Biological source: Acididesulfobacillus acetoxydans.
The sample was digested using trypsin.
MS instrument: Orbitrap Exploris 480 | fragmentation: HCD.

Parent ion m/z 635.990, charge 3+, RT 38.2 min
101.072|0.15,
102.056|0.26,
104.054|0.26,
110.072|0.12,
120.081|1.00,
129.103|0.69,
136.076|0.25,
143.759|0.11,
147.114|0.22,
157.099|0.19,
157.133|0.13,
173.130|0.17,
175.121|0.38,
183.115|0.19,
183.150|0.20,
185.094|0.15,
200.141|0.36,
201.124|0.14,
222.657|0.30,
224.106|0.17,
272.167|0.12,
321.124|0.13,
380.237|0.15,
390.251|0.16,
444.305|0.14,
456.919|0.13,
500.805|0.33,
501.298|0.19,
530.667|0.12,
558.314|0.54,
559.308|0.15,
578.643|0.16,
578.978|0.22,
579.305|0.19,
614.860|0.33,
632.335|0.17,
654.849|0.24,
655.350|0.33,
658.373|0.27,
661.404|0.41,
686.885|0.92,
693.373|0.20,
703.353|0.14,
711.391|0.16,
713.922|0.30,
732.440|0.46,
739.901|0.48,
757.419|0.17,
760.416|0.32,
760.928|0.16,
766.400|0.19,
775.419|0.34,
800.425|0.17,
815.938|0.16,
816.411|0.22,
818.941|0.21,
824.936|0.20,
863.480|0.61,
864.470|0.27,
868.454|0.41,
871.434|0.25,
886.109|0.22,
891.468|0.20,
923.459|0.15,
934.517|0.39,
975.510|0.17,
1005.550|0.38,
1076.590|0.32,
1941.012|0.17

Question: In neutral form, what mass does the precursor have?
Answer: The expression (m/z − 1.00728) × 3 evaluates to 1904.948 Da.

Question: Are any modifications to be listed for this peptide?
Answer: None to report.

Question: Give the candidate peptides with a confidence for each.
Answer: DGPSAGITMAAAMASALSKR, probability 0.99

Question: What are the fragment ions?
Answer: imm(M) 104.054, y1 175.121, y3 390.251, y18^3 578.643, y18^3+i 578.978, y13^2 654.849, y13^2+i 655.350, y6 661.404, y14^2 711.391, y7 732.440, y15^2 739.901, y16-H2O^2 766.400, y16^2 775.419, y17^2 818.941, y8 863.480, y9 934.517, y10 1005.550, y11 1076.590